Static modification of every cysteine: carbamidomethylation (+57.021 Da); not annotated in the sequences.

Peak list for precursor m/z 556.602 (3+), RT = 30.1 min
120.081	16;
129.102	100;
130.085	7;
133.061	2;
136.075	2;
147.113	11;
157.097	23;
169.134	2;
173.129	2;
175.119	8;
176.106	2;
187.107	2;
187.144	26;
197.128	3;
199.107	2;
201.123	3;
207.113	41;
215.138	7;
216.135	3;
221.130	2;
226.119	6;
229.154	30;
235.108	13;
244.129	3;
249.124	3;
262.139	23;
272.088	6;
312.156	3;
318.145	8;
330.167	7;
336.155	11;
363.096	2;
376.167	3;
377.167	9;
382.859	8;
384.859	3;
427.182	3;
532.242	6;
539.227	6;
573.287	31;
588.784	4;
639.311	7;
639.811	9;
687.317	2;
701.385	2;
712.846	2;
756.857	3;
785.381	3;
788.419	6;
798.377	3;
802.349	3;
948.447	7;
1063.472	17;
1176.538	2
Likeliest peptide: GVSFTIDCSKPVDDK
Match probability: 0.99
Alternatives: none
Mods: only the fixed ones
Theoretical neutral mass: 1666.7872 Da
Bond coverage: 12 of 14
Assignments: a2 at 129.102 | internal-SF-CO at 207.113 | y5 at 573.287 | internal-TI-CO at 187.144 | b2 at 157.097 | y2 at 262.139 | y9 at 1063.472 | Imm-F at 120.081 | internal-SF at 235.108 | y1 at 147.113 | internal-SFT at 336.155 | y11²⁺ M+1 at 639.811 | y3 at 377.167 | internal-SFT-H2O at 318.145 | y1-NH3 at 130.085 | internal-TID at 330.167 | internal-TI at 215.138 | y8 at 948.447 | y11²⁺ at 639.311 | b3-H2O at 226.119 | y9²⁺ at 532.242 | y7 at 788.419 | y10²⁺ at 588.784 | a3 at 216.135 | internal-PV at 197.128 | b3 at 244.129 | internal-CSK at 376.167 | internal-FT at 249.124 | internal-PVDD at 427.182 | internal-PVD at 312.156 | y12²⁺ at 712.846 | y6 at 701.385 | internal-DCS at 363.096 | internal-FT-CO at 221.130 | internal-PV-CO at 169.134 | internal-VS at 187.107

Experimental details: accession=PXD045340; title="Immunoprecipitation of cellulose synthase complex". The sample was obtained from Arabidopsis thaliana. The sample: material: seedlings; genotype: expressing LTi6b-GFP; treatment: control bait LTi6b-GFP; time: 10 days old; extract: GFP-Trap immunoprecipitation, on-bead trypsin digest. Digestion protease: trypsin. Instrument: Q Exactive, HCD.